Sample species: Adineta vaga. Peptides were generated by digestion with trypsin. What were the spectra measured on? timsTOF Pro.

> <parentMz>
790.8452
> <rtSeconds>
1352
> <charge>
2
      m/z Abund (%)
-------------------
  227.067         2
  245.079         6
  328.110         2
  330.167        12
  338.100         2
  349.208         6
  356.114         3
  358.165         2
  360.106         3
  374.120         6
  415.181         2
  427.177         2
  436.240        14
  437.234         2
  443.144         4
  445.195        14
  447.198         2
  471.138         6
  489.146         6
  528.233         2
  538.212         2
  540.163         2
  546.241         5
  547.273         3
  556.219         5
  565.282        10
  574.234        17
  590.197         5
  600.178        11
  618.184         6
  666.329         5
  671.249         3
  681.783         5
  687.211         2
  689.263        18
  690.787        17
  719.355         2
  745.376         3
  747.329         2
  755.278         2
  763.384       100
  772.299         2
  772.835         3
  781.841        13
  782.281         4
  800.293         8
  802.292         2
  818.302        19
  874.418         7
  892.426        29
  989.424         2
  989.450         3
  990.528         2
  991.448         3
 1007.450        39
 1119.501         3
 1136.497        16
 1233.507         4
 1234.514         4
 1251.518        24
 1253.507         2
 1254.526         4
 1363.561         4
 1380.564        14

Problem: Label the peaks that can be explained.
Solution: 349.208 y3, 436.240 y4, 565.282 y5, 666.329 y6, 763.384 y7, 892.426 y8, 1007.450 y9, 1136.497 y10, 1251.518 y11, 1380.564 y12, 690.787 y12²⁺, 747.329 y13²⁺, 330.167 b3, 445.195 b4, 574.234 b5, 689.263 b6, 818.302 b7, 547.273 y5-H2O, 745.376 y7-H2O, 874.418 y8-H2O, 989.450 y9-H2O, 1233.507 y11-H2O, 681.783 y12-H2O²⁺, 556.219 b5-H2O, 671.249 b6-H2O, 800.293 b7-H2O, 546.241 a5, 781.841 precursor-H2O²⁺, 227.067 int EN[+0.9840]-H2O, 245.079 int EN[+0.9840], 360.106 int N[+0.9840]ED, 374.120 int EN[+0.9840]E, 415.181 int PTES, 489.146 int EN[+0.9840]ED, 1234.514 y11-H2O 13C

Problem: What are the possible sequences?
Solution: SLEN[+0.9840]EDEPTESTTK, probability 99%

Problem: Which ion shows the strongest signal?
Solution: Ion: y7. m/z: 763.384. Corresponds to the last 7 residues (PTESTTK), charge 1+.

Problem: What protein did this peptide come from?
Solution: Poly [ADP-ribose] polymerase (VCS650_LOCUS9526, A0A813ZYZ0, Adineta steineri), residues 174 to 187 (not unique: other genes encoding it, 5).